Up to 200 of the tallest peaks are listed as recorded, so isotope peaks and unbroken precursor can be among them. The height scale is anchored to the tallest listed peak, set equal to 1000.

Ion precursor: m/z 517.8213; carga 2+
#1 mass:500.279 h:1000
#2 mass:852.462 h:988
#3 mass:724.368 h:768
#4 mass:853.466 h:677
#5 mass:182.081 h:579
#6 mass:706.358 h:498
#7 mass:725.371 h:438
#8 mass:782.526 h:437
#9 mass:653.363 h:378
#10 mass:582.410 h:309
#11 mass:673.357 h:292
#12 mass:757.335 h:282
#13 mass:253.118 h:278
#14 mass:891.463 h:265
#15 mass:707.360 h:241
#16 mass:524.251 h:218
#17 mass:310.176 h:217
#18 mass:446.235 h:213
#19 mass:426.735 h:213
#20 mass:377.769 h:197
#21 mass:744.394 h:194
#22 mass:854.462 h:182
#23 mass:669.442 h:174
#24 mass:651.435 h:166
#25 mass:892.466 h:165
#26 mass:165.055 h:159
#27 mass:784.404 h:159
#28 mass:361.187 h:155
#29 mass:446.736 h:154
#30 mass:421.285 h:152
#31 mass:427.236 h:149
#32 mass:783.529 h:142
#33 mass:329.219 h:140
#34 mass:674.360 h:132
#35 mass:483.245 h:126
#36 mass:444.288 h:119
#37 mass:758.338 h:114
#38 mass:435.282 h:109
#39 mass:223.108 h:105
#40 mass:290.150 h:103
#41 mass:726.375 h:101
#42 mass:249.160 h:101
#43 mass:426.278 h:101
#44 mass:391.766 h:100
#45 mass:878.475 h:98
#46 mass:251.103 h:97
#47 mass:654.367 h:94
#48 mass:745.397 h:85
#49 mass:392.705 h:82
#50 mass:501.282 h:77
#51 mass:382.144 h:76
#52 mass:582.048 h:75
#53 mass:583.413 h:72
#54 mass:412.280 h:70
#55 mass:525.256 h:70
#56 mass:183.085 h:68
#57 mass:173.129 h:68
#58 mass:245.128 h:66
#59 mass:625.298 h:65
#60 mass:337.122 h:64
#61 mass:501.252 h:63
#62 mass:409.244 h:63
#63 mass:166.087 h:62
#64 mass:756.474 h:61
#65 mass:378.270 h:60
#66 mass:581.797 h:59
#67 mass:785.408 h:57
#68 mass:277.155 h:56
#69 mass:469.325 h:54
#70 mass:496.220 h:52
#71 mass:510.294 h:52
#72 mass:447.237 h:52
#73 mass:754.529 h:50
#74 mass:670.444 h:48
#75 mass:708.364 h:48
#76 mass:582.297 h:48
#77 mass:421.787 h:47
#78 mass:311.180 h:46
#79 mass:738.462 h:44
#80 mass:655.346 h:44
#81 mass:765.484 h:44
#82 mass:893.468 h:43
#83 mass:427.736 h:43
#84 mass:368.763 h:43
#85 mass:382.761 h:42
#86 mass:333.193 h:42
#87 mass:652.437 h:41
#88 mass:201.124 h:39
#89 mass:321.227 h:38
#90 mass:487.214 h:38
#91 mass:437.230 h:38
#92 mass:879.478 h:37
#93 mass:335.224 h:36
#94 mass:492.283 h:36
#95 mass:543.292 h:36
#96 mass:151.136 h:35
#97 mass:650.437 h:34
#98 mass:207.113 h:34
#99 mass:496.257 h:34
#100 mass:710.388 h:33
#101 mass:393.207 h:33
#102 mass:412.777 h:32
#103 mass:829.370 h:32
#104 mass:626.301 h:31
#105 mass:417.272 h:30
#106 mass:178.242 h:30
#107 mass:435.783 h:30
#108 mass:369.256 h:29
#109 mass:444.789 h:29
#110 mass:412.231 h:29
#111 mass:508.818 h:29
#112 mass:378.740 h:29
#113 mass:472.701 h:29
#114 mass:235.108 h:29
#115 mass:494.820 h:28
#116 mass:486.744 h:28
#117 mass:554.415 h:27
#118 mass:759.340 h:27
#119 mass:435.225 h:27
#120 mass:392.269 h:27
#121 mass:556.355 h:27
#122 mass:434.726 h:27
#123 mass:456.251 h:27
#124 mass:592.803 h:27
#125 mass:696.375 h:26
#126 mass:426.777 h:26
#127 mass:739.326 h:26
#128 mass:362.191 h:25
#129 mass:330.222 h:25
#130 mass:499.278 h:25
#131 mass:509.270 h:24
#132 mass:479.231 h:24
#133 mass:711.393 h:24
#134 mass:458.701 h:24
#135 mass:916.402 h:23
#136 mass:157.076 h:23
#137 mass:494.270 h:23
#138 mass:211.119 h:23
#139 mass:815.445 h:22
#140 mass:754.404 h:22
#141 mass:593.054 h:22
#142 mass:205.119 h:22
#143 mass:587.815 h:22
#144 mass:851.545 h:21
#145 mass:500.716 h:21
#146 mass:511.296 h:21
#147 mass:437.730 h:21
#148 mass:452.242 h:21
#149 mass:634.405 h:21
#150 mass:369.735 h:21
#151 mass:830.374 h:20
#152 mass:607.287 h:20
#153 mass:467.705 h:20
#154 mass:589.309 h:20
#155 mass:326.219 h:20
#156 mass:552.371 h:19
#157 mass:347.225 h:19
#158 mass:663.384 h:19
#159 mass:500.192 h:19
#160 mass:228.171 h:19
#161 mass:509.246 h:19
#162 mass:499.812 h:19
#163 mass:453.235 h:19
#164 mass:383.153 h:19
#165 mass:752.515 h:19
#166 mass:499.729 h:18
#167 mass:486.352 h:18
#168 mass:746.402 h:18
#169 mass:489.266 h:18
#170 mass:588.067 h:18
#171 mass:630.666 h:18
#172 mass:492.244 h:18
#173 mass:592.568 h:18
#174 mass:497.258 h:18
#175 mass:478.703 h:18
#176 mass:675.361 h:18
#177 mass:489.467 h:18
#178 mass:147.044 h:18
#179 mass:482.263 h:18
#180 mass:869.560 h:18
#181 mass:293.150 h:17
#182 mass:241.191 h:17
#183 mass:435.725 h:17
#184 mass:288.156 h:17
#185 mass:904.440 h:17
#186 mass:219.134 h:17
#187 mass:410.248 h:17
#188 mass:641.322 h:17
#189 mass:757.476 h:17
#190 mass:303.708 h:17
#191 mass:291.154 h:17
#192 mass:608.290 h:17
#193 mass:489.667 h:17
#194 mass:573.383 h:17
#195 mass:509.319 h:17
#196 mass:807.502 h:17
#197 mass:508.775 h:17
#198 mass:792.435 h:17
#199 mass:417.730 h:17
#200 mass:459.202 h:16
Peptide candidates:
#1 ARKLISISF (0.99)
Molecular formula: C48H83N13O12 | Calculated monoisotopic mass: 1033.6284 Da | Explained intensity: 15% | Bonds covered: 6 of 8 | Species: Homo sapiens | Precursor neutral mass: 1033.628 Da | Residues the ladder does not order: A1-R2, K3-L4
What each peak is: b7 (782.526) | b5 (582.410) | y2 (253.118) | b6 (669.442) | b6-H2O (651.435) | b7 isotope (783.529) | b8++ (435.282) | b8-H2O++ (426.278) | b7++ (391.766) | b5 isotope (583.413) | y1 (166.087) | b4 (469.325) | a7 (754.529) | b6 isotope (670.444) | b7-H2O++ (382.761) | b6-H2O isotope (652.437) | b6++ (335.224) | b8++ isotope (435.783) | parent-H2O++ (508.818) | y2-H2O (235.108) | a5 (554.415) | y4-H2O (435.225) | b7++ isotope (392.269) | b8-H2O++ isotope (426.777) | b2-NH3 (211.119) | b8-H2O (851.545) | b6-H2O++ (326.219) | y4 (453.235) | b8 (869.560) | parent-H2O++ isotope (509.319) | y7 (807.502)
Looks chimeric with: AAFAYTVKY [z=2] - y1 (182.081) | b3 (290.150) | y2 (310.176) | b4 (361.187) | y3 (409.244) | y4 (510.294) | b5 (524.251) | b6 (625.298) | y5 (673.357) | b7 (724.368) | y6 (744.394) | b8 (852.462) | y7 (891.463)

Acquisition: The biological material was derived from Homo sapiens. The sample: material: CD34-enriched hematopoietic progenitor cells from mobilized blood; clinical group: benign (no hematological malignancy); extract: HLA class I peptides (W6/32 immunoaffinity); method: nano-LC-MS/MS, Orbitrap Fusion Lumos, CID, positive. Peptides analyzed as is, no protease digest. Fragmentation was carried out by CID.